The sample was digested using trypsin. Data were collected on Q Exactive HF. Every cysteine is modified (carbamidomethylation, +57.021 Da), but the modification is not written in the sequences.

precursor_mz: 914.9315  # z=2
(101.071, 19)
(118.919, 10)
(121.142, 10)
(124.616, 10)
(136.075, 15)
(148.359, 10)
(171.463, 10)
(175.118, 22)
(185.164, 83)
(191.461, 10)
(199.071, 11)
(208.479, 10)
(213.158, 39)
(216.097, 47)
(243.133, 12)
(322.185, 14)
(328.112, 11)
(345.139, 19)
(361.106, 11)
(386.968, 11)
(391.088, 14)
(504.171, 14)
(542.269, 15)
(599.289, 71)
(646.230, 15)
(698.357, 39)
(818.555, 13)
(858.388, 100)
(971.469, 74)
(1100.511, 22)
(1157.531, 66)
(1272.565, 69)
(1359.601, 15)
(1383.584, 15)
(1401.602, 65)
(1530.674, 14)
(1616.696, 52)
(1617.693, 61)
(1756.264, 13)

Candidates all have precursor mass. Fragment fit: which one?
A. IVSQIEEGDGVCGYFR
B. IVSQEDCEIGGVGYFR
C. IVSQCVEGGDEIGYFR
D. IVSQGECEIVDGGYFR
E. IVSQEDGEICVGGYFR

Option: E; peptide: IVSQEDGEICVGGYFR. The matched b and y ions number 8 for A, 10 for B, 7 for C, 8 for D and 13 for E.

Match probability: 0.99
Assignments: 858.388 (b8); 185.164 (a2); 971.469 (b9); 599.289 (y5); 1272.565 (y11); 1157.531 (y10); 1401.602 (y12); 1617.693 (y14 13C); 1616.696 (y14); 216.097 (int(SQ)); 213.158 (b2); 698.357 (y6); 1100.511 (y9); 175.118 (y1); 101.071 (immonium Q); 345.139 (int(SQE)); 542.269 (y4); 1383.584 (y12-H2O); 136.075 (immonium Y); 322.185 (y2); 243.133 (int(EI))